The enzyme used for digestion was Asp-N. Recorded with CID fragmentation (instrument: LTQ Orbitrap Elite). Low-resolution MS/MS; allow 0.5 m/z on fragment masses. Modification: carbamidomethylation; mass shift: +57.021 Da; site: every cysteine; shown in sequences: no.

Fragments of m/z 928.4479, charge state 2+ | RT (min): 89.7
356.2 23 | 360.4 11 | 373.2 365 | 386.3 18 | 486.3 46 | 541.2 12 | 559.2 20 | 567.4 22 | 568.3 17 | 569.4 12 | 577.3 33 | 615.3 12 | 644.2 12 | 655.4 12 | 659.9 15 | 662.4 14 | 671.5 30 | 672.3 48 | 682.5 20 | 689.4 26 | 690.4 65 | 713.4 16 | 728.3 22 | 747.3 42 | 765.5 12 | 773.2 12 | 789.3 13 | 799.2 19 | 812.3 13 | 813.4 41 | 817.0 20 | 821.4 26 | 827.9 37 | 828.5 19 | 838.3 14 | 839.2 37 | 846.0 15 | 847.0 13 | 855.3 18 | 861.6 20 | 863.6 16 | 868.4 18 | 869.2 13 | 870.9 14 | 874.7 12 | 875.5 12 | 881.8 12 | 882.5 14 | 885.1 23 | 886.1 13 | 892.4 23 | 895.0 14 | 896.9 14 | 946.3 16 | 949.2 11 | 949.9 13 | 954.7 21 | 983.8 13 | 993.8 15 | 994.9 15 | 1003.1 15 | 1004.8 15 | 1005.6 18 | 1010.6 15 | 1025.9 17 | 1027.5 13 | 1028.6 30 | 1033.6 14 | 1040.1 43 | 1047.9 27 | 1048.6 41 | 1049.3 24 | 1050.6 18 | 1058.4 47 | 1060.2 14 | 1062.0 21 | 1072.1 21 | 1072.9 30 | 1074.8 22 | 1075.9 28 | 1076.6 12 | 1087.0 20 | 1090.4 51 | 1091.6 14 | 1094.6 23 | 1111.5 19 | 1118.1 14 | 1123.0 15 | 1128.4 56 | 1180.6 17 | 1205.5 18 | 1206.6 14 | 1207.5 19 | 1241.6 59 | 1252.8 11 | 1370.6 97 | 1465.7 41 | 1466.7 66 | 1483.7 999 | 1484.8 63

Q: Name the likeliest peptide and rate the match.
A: DVQKEIDNGEIEIPQE
Posterior probability: 99%

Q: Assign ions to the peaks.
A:
ion	m/z
y3	373.2
y4	486.3
y6	728.3
y14++	821.4
y9	1028.6
b10	1128.4
b11	1241.6
b12	1370.6
b13-H2O	1465.7
b13-NH3	1466.7
b13	1483.7
b13 isotope	1484.8

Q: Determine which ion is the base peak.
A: The ion b13 accounts for m/z 1483.7: the first 13 residues (DVQKEIDNGEIEI), charge 1+.

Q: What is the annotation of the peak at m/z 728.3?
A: mz=728.3; ion=y6; description=the last 6 residues (IEIPQE), charge 1+